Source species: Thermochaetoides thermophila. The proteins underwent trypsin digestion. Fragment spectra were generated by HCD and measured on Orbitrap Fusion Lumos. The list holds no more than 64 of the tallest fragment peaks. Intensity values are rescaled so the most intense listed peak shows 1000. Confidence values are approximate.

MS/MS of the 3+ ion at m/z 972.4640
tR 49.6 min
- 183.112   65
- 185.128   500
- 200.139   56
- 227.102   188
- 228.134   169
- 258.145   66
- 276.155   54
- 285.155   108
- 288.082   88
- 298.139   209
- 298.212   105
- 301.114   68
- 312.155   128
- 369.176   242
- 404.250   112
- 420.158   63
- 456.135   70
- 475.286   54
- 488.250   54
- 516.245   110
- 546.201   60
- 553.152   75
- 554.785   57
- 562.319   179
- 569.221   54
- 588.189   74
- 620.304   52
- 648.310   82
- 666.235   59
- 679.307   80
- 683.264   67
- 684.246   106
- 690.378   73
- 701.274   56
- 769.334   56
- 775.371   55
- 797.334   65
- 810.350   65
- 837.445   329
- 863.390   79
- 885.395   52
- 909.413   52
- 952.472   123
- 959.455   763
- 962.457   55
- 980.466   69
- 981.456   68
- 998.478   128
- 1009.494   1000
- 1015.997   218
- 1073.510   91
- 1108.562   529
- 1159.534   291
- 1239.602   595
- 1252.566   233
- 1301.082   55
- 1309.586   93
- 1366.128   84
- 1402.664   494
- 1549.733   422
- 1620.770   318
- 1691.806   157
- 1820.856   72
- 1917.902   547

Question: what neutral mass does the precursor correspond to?
Take the m/z, subtract 1.00728, multiply what remains by 3, and you get 2914.370 Da.

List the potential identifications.
AILNGEGDDLPEAAFYMVGDFQSAKEK
Estimated probability: 0.99

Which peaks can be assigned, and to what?
| m/z | ion |
|---|---|
| 185.13 | b(2) |
| 200.14 | int AK |
| 227.10 | int PE |
| 228.13 | int LN |
| 258.15 | y(2)-H2O |
| 276.16 | y(2) |
| 285.16 | int LNG |
| 288.08 | int GDD |
| 298.14 | int PEA |
| 298.21 | b(3) |
| 301.11 | int NGE |
| 369.18 | int PEAA |
| 404.25 | y(3) |
| 475.29 | y(4) |
| 516.25 | int PEAAF |
| 554.79 | y(10)++ |
| 562.32 | y(5) |
| 620.30 | y(11)++ |
| 679.31 | int PEAAFY |
| 690.38 | y(6) |
| 775.37 | y(13)++ |
| 837.45 | y(7) |
| 885.40 | b(9) |
| 952.47 | y(8) |
| 959.46 | y(17)++ |
| 980.47 | b(10)-H2O |
| 981.46 | b(10)-NH3 |
| 998.48 | b(10) |
| 1009.49 | y(9) |
| 1016.00 | y(18)++ |
| 1073.51 | y(19)++ |
| 1108.56 | y(10) |
| 1159.53 | y(21)++ |
| 1239.60 | y(11) |
| 1252.57 | y(23)++ |
| 1301.08 | y(24)-NH3++ |
| 1309.59 | y(24)++ |
| 1366.13 | y(25)++ |
| 1402.66 | y(12) |
| 1549.73 | y(13) |
| 1620.77 | y(14) |
| 1691.81 | y(15) |
| 1820.86 | y(16) |
| 1917.90 | y(17) |

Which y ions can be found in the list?
y2, y3, y4, y5, y6, y7, y8, y9, y10, y11, y12, y13, y14, y15, y16, y17, y18, y19, y21, y23, y24 and y25.

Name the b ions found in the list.
b2, b3, b9 and b10.

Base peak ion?
The identity of the m/z 1009.494 peak is y(9): the last 9 residues (GDFQSAKEK), charge 1+.